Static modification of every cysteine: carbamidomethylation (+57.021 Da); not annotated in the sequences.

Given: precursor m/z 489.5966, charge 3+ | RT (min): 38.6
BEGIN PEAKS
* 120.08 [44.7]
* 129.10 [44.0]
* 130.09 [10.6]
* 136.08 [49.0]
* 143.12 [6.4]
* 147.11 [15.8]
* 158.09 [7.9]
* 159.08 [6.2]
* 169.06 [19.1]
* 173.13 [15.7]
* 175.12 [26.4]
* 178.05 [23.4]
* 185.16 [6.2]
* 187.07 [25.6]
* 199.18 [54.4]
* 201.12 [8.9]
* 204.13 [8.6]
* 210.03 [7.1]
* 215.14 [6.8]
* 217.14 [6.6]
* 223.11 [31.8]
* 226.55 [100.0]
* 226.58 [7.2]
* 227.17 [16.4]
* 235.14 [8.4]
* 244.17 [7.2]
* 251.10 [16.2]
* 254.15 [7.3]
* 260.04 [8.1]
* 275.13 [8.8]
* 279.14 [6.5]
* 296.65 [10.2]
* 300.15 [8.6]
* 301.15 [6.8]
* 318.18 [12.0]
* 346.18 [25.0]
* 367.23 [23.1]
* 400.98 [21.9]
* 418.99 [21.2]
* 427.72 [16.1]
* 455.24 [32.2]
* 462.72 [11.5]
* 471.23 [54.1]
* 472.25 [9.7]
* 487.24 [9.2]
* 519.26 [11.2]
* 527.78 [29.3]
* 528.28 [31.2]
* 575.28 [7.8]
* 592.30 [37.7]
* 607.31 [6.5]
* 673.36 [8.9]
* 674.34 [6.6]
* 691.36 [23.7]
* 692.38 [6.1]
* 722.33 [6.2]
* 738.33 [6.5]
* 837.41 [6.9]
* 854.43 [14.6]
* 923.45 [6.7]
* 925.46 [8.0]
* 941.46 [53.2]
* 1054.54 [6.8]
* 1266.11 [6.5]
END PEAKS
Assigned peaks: 147.11 y1 | 204.13 y2 | 318.18 y3 | 455.24 y4 | 592.30 y5 | 296.65 y5^2 | 691.36 y6 | 346.18 y6^2 | 854.43 y7 | 427.72 y7^2 | 941.46 y8 | 471.23 y8^2 | 1054.54 y9 | 527.78 y9^2 | 187.07 b2 | 300.15 b3 | 129.10 y1-H2O | 130.09 y1-NH3 | 301.15 y3-NH3 | 674.34 y6-NH3 | 923.45 y8-H2O | 462.72 y8-NH3^2 | 519.26 y9-NH3^2 | 169.06 b2-H2O | 159.08 a2 | 173.13 IS-CO internal | 199.18 LI-CO internal | 201.12 IS internal | 223.11 SY-CO internal | 227.17 LI internal | 251.10 SY internal | 275.13 HH internal | 136.08 imm. Y | 528.28 y9^2 iso1
Possible sequences: {"EGLIISYVHHNGK": "very strong, 99%"}
Elemental formula: C66H103N19O19; Calculated monoisotopic mass: 1465.7678 Da; Mass error: +0.1 ppm; Explained intensity: 63%; Backbone bonds with an ion: 11 of 12; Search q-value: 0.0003; Measured neutral mass: 1465.768 Da; Cleavage: one end was not made by the enzyme; Order taken from the database: E1-G2

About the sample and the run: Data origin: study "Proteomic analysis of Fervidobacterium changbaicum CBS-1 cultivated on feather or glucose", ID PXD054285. The specimen is from Fervidobacterium changbaicum. Sample details: strain: CBS-1; genome: CP026721. Cleavage enzyme: trypsin. The mass spectrometer used for acquisition was Orbitrap Exploris 480.